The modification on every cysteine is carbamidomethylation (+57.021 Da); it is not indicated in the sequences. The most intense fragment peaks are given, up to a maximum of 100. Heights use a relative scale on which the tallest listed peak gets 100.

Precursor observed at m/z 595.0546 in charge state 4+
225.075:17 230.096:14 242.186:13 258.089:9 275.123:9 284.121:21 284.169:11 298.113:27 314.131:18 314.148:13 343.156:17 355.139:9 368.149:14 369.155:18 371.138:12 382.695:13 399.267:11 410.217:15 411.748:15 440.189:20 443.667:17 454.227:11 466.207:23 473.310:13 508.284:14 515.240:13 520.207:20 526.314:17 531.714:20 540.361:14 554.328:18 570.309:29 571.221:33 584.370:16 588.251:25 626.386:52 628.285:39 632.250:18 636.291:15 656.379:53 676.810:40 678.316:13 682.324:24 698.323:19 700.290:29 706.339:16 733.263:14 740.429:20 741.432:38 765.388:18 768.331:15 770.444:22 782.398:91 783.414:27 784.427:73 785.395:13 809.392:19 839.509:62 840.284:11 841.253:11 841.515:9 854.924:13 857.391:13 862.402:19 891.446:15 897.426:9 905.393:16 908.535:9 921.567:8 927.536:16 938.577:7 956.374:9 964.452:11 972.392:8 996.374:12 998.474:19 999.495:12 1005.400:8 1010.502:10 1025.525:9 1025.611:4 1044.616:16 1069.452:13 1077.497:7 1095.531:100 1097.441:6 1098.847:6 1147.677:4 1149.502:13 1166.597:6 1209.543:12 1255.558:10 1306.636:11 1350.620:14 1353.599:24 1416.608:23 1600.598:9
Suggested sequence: VGVIKEVNVSPCPTDPCQLHK (confidence 0.99)
Mods: only the fixed ones | Molecular formula: C102H169N29O32S2 | Precursor mass error: -1.6 ppm | Matched intensity: 28% | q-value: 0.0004 | Protein's organism: Mus musculus | Measured neutral mass: 2376.189 Da
Peak annotations: y2 284.169; y4-NH3 508.284; int PCPTD 571.221; b6 626.386; y10 2+ 628.285; int PCQLH 636.291; y11 2+ 676.810; y6 782.398; b8 839.509; y7 897.426; b9 938.577; y8 998.474; b10 1025.611; y9-H2O 1077.497; y9 1095.531; y10 1255.558

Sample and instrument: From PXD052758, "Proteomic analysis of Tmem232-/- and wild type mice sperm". organism=Mus musculus. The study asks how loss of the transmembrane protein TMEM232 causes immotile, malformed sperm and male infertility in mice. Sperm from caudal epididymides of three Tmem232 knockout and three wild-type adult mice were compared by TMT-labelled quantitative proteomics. Sperm lysed in 8 M urea with protease inhibitors, sonicated, BCA-quantified, trypsin-digested, TMT-labelled; UPLC coupled to timsTOF Pro; MaxQuant search against UniProt mouse. The protease here was trypsin. Source instrument: timsTOF Pro. These are deconvoluted peaks, so an ion of higher charge, the precursor included, can appear at its 1+ m/z.